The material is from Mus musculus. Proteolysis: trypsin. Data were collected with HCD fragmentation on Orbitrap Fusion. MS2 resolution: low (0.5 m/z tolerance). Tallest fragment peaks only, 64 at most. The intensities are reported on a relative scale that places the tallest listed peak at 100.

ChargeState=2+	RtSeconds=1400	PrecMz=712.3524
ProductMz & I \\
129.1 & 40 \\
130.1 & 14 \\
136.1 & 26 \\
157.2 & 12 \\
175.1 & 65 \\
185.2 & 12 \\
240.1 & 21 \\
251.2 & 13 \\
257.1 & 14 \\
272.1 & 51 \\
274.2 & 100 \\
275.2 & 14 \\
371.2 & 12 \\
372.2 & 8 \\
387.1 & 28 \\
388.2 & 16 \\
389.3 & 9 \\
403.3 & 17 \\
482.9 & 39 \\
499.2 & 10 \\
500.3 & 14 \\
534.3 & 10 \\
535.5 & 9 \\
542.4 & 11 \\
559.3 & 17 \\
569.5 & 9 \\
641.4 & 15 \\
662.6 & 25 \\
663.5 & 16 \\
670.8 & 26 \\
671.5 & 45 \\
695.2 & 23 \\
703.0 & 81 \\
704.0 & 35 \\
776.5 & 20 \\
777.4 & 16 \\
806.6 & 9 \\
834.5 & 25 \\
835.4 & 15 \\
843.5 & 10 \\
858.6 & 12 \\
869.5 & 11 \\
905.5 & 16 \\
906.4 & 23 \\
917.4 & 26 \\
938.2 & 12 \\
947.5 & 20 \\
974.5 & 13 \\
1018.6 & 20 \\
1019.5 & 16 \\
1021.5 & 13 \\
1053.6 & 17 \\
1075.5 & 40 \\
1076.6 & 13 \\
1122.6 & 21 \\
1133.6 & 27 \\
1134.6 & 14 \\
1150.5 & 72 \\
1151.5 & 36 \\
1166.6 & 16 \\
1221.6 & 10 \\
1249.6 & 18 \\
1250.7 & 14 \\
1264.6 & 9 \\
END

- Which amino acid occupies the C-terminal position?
  R (arginine).

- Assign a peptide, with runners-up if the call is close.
  AAMGELYEREVR (99%)

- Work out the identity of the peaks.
  - 136.1: immonium Y
- 157.2: y1-H2O
- 175.1: y1
- 257.1: y2-NH3 or b3-NH3
- 274.2: y2
- 403.3: y3
- 482.9: y7^2+
- 559.3: y4
- 641.4: y10^2+
- 703.0: prec-H2O^2+
- 947.5: y7-NH3
- 1021.5: b9
- 1122.6: a10
- 1133.6: y9-NH3
- 1134.6: y9-NH3 isotope
- 1150.5: y9 or b10
- 1249.6: b11
- 1250.7: b11 isotope
- 1264.6: y10-NH3

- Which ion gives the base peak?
  You are looking at y2 at m/z 274.2, which corresponds to the last 2 residues (VR), charge 1+.

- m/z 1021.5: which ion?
  m/z 1021.5 is assigned as b9, that is, the first 9 residues (AAMGELYER), charge 1+.

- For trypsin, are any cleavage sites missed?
  1, namely after R9.